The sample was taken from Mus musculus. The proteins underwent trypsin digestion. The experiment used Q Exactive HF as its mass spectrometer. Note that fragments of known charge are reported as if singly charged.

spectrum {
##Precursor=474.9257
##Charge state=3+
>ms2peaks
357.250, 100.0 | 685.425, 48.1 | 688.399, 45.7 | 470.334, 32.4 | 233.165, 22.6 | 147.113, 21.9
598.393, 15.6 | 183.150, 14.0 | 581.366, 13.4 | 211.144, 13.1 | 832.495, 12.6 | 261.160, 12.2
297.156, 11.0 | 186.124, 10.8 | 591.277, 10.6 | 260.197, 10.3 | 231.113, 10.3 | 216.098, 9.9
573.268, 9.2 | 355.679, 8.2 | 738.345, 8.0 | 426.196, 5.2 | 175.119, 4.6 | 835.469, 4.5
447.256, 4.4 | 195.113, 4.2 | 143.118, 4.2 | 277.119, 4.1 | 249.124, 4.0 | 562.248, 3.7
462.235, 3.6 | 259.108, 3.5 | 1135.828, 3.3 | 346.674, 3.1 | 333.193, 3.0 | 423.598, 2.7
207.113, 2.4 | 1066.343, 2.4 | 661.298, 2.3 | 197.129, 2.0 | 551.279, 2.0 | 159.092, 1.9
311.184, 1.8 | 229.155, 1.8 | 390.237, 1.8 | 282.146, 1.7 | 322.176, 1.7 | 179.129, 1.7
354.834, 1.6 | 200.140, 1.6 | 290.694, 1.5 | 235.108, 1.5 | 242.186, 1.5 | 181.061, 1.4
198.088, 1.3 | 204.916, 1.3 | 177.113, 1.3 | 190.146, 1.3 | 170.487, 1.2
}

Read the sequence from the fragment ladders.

A precursor at m/z 474.9257 with charge 3+ means a neutral mass of 1421.755 Da.

Starting from water plus a proton (19.018), the y series reads from the C-terminus:
y1 147.113: +128.095 = K
y2 260.197: +113.084 = L/I
y3 357.250: +97.053 = P
y4 470.334: +113.084 = L/I
y5 598.393: +128.059 = Q
y6 685.425: +87.032 = S
y7 832.495: +147.070 = F
Spacing between the final y ion and MH+: 590.27 = unidentified residues

In the b series, reading runs from the N-terminus and begins at a proton (1.007):
b2 186.124: +185.117 = possibly G + K (order not shown)
b4 462.235: +276.111 = possibly E + F (order not shown)
b5 591.277: +129.042 = E
b6 738.345: +147.068 = F

So far the sequence reads <185.117><276.111>EFSQLPLK, with masses in place of the unread parts. L stands for leucine or isoleucine, which have the same mass.

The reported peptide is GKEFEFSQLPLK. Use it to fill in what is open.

185.117 Da is GK, whose residues add up to 185.116.
276.111 Da is EF, whose residues add up to 276.111.
Total: 1421.755 Da calculated, 1421.755 Da from the precursor.

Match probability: 99%
Fragment matches:
y1	147.113
y3 2+	179.129
int(LP-CO)	183.150
b2	186.124
int(SQ-H2O)	198.088
int(FS-CO)	207.113
int(LP)	211.144
int(SQ)	216.098
int(FS)	235.108
y2-H2O	242.186
int(EF-CO)	249.124
int(EF-H2O)	259.108
y2	260.197
int(EF)	277.119
b3-H2O	297.156
y3	357.250
b4	462.235
y4	470.334
b5-H2O	573.268
y5-NH3	581.366
b5	591.277
y5	598.393
y6	685.425
b6	738.345
y7	832.495